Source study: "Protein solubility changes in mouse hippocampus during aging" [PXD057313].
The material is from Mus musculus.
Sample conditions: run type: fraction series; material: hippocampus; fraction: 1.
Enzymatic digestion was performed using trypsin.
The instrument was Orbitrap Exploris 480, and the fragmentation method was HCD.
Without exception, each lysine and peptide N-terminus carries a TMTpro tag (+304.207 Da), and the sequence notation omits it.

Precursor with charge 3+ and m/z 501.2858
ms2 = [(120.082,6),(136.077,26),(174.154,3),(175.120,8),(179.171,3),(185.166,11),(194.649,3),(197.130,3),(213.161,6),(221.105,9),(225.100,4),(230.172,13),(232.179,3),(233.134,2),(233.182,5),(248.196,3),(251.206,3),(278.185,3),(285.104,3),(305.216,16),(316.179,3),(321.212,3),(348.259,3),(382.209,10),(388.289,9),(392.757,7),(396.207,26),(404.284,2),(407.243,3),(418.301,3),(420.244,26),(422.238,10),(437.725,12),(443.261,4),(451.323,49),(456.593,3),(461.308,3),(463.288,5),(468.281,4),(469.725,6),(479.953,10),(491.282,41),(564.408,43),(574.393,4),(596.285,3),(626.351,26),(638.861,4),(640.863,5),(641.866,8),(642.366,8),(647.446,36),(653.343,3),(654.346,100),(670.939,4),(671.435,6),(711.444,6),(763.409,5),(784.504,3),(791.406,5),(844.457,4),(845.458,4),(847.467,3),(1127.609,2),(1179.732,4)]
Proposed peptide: DAYHM(+15.99)LK
Assignment confidence: 0.98
Alternatives: -
Calculated monoisotopic mass: 1500.8256 Da | Precursor error: +6.6 ppm | Matched intensity: 66% | Protein match: ADP-ribosylation factor-binding protein GGA3 (Gga3, Q8BMI3) | Residues: 133-139 | Organism: Mus musculus | Measured neutral mass: 1500.836 Da | Order not fixed by the main ion series: none
Labelled peaks: immonium Y at 136.077, int(HM(+15.99)) at 285.104, intact tag at 305.216, b(4)++ at 396.207, b(1) at 420.244, y(1) at 451.323, a(2) at 463.288, b(5)++ at 469.725, p-CH4SO+++ at 479.953, b(2) at 491.282, y(2) at 564.408, a(3) at 626.351, y(3)-CH4SO at 647.446, b(3) at 654.346, y(3) at 711.444, a(4) at 763.409, y(4)-CH4SO at 784.504, b(4) at 791.406